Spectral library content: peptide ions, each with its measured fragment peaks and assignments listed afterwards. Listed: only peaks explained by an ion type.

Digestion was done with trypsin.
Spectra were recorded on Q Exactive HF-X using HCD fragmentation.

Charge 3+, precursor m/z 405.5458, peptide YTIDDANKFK
120.083 16% "imm F"
129.104 33% "y1-H2O"
130.088 27% "y1-NH3"
136.077 100% "imm Y"
147.115 58% "y1"
237.126 12% "a2"
419.212 10% "y7++"
475.757 7% "y8++"
607.364 5% "y5"
722.387 6% "y6"
837.421 26% "y7"
ID confidence: 99%

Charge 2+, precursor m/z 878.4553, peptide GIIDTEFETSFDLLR
120.082 25% "imm F"
143.120 68% "a2"
171.115 62% "b2"
175.121 32% "y1"
201.126 9% "internal-ID-CO"
217.083 14% "internal-DT"
229.122 21% "internal-ID"
231.101 12% "internal-TE"
284.199 34% "b3"
288.208 13% "y2"
312.159 10% "internal-IDT-H2O"
328.118 10% "internal-DTE-H2O"
330.169 17% "internal-IDT"
346.129 13% "internal-DTE"
399.230 11% "b4"
401.293 34% "y3"
500.278 11% "b5"
516.319 17% "y4"
611.311 11% "b6-H2O"
629.321 9% "b6"
750.424 38% "y6"
851.470 78% "y7"
962.498 8% "y8-H2O"
980.518 68% "y8"
1127.587 100% "y9"
1256.635 47% "y10"
1357.680 37% "y11"
1454.695 11% "y12-H2O"
1472.706 52% "y12"
ID confidence: 99%

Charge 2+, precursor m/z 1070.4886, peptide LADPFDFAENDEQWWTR
120.083 25% "imm F"
157.136 8% "a2"
175.121 24% "y1"
185.095 9% "internal-DP-CO"
185.131 16% "b2"
201.090 8% "internal-AE"
213.090 10% "internal-DP"
217.137 34% "internal-PF-CO"
245.132 23% "internal-PF"
276.170 45% "y2"
300.159 38% "b3"
360.160 100% "internal-DPF"
397.215 7% "b4"
431.200 6% "internal-ADPF"
462.252 59% "y3"
475.188 38% "internal-DPFD"
507.230 20% "internal-PFDF"
516.291 7% "a5"
544.283 10% "b5"
578.269 17% "internal-PFDFA"
641.296 9% "b6-H2O"
648.334 43% "y4"
659.309 14% "b6"
707.310 10% "internal-PFDFAE"
776.394 24% "y5"
806.381 26% "b7"
877.420 13% "b8"
905.440 28% "y6"
911.903 9% "y14-H2O++"
912.405 14% "y14-NH3++"
920.912 63% "y14++"
1020.469 26% "y7"
1117.485 5% "y8-NH3"
1134.511 56% "y8"
1245.545 7% "y9-H2O"
1263.555 64% "y9"
1317.567 5% "y10-NH3"
1334.594 89% "y10"
1481.665 49% "y11"
1596.688 36% "y12"
1743.773 8% "y13"
ID confidence: 99%